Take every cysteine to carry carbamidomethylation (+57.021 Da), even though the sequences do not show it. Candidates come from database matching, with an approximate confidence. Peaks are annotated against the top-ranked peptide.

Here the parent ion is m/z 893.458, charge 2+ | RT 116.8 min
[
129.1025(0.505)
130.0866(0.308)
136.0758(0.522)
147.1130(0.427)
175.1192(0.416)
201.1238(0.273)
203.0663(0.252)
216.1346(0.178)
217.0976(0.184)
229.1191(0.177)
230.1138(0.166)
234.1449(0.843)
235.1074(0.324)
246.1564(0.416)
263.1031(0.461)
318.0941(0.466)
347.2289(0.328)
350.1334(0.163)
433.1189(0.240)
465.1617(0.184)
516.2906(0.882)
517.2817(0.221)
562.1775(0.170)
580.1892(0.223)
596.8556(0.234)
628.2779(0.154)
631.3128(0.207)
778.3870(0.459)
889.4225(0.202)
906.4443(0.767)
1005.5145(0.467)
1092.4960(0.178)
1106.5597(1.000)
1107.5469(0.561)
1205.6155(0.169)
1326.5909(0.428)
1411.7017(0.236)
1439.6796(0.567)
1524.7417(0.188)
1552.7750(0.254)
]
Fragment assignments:
y1	147.1130
y2	234.1449
y3	347.2289
y10 2+	596.8556
b2	203.0663
b3	350.1334
b9	1092.4960
b10 2+	628.2779
b11	1326.5909
b12	1439.6796
b13	1552.7750
y1-H2O	129.1025
y1-NH3	130.0866
y2-H2O	216.1346
Y immonium	136.0758
Candidate: SDFEDIRTQYALLSK
How sure: 0.98
Formula: C79H124N20O27
Calculated monoisotopic mass: 1784.8945 Da
Explained intensity: 37%
Backbone bonds with an ion: 9 of 14
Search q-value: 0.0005
Neutral mass: 1784.901 Da
Looks chimeric with: FDSDDVTVQFDGVNAR/2 at m/z 892.91, with y1 175.1192, y2 246.1564, b2 263.1031, b4 465.1617, y5 516.2906, b5 580.1892, y6 631.3128, y7 778.3870, y8 906.4443, y9 1005.5145, y10 1106.5597

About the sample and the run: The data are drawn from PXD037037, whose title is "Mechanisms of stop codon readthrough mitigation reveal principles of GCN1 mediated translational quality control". Species listed for the study: Caenorhabditis elegans and Homo sapiens. Enzyme: trypsin. Mass spectrometer: Q Exactive HF. Fragmentation method: HCD.